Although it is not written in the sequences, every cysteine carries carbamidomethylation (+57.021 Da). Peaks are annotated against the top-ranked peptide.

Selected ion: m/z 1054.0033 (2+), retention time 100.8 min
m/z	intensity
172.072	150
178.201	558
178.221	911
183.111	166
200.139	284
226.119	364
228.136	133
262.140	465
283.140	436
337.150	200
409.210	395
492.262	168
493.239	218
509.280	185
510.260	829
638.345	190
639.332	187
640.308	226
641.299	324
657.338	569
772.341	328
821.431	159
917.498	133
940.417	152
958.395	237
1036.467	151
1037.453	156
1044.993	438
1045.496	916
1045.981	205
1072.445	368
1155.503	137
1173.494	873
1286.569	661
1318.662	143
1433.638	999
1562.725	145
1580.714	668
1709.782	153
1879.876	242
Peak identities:
262.140	y(2)+ +DK
409.210	y(3)+ +F
510.260	y(4)+ +T
641.299	y(5)+ +M
772.341	y(6)+ +M
958.395	y(8)+ +GE
1072.445	y(9)+ +N
1173.494	y(10)+ +T
1286.569	y(11)+ +L
1433.638	y(12)+ +F
1580.714	y(13)+ +F
1879.876	y(16)+ +GNK
228.136	b(2)+ +QV
821.431	b(7)+
493.239	y(4)-NH3+
1155.503	y(10)-H2O+
1562.725	y(13)-H2O+
509.280	b(5)-H2O+
657.338	b(6)-NH3+
917.498	b(8)-NH3+
1318.662	b(12)-NH3+
200.139	a(2)+
1044.993	precursor-H2O++
1045.496	precursor-NH3++
172.072	int GN
Candidate: QVGNKFFLTNGEMMTFDK, 99%
Precursor error: +0.3 ppm
Explained intensity: 70%
Cleavages seen: 12 of 17
Residues whose order the peaks leave open: Q1-V2, G3-K5, G11-E12, D17-K18

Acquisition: The specimen is from Macaca mulatta. Aged female rhesus monkeys received a cortical injury to the hand area of primary motor cortex and were given intravenous vehicle (PBS) or mesenchymal stromal cell-derived extracellular vesicles; brain tissue, CSF and plasma proteomes were profiled over time. These runs are depleted plasma collected 14 days after injury, before the second infusion, from six monkeys. Sample details: material: depleted plasma; health: cortical injury of primary motor cortex; time: 14 days after injury (before second infusion). Proteolysis: trypsin. Which instrument and fragmentation? Orbitrap Fusion Lumos and HCD.